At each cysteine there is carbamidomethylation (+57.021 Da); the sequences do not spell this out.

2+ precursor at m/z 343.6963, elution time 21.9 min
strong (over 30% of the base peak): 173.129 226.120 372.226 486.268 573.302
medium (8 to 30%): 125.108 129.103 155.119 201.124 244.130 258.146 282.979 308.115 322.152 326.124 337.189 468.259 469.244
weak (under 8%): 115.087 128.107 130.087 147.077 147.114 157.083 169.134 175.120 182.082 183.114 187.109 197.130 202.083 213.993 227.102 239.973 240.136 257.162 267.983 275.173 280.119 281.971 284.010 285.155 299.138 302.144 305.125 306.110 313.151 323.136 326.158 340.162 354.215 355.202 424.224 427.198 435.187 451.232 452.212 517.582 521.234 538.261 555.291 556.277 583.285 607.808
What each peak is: 147.114 y1 +K, 275.173 y2 +Q, 372.226 y3 +P, 486.268 y4 +N, 573.302 y5 +S, 201.124 b2 +LS, 129.103 y1-H2O, 130.087 y1-NH3, 257.162 y2-H2O, 258.146 y2-NH3, 354.215 y3-H2O, 355.202 y3-NH3, 468.259 y4-H2O, 469.244 y4-NH3, 555.291 y5-H2O, 556.277 y5-NH3, 183.114 b2-H2O, 173.129 a2, 202.083 SN internal, 226.120 PQ internal, 299.138 SNP internal, 340.162 NPQ internal, 427.198 SNPQ internal
Best match: LSNPQK
Match confidence: 99%
Lower-ranked matches: none
Formula: C29H51N9O10
Monoisotopic mass: 685.3759 Da
Precursor error: +3.1 ppm
Explained intensity: 70%
Bond coverage: 5 of 5
From protein: Probable ATP-dependent RNA helicase DDX59 (DDX59, Q5T1V6)
Protein positions: 148-153
Taxon: Homo sapiens
Precursor neutral mass: 685.378 Da

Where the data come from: The origin of the sample is Homo sapiens. Enzymatic digestion was performed using trypsin. Fragmentation was done with HCD.